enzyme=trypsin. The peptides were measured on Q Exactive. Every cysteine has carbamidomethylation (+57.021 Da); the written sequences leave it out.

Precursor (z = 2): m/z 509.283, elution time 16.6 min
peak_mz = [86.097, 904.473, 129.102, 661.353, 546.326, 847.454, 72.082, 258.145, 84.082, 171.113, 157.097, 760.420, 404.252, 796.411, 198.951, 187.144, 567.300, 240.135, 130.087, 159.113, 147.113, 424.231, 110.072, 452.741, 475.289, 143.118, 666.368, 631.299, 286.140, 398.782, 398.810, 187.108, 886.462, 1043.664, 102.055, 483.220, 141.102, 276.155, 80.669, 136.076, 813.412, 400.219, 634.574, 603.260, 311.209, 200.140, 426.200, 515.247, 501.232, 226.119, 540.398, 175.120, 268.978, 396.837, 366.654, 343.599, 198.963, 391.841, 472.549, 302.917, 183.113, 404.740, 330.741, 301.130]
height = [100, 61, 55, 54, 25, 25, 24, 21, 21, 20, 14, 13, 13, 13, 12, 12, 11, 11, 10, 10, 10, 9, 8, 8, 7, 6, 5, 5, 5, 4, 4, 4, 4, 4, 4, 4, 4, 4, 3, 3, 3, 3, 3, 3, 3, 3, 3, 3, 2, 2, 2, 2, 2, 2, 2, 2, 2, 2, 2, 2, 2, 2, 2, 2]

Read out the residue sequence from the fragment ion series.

Precursor at m/z 509.283 and 2+, hence neutral mass 1016.551 Da.

Here is the y series, read from the C-terminus and starting from water plus a proton (19.018):
y1 147.113: +128.095 = K
y2 276.155: +129.042 = E
y3 404.252: +128.097 = K
y4 475.289: +71.037 = A
y5 546.326: +71.037 = A
y6 661.353: +115.027 = D
y7 760.420: +99.067 = V
y8 847.454: +87.034 = S
y9 904.473: +57.019 = G
From the last y ion up to MH+: 113.09 = L/I

b ladder, read from the N-terminal end, beginning with a proton (1.007):
b2 171.113: +170.106 = perhaps A + V, or G + L/I (order unknown)
b3 258.145: +87.032 = S

Result: IGSVDAAKEK, 1016.550 Da (calculated). The mass differences alone cannot distinguish L from I.

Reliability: 0.99
Labelled peaks:
- 147.113: y1
- 276.155: y2
- 404.252: y3
- 475.289: y4
- 546.326: y5
- 661.353: y6
- 760.420: y7
- 847.454: y8
- 424.231: y8++
- 904.473: y9
- 452.741: y9++
- 171.113: b2
- 258.145: b3
- 129.102: y1-H2O
- 130.087: y1-NH3
- 886.462: y9-H2O
- 240.135: b3-H2O
- 143.118: a2
- 159.113: internal SV-CO
- 187.108: internal SV
- 200.140: internal AK
- 286.140: internal VDA
- 400.219: internal AAKE
- 72.082: imm V
- 84.082: imm K-NH3
- 86.097: imm L/I
- 102.055: imm E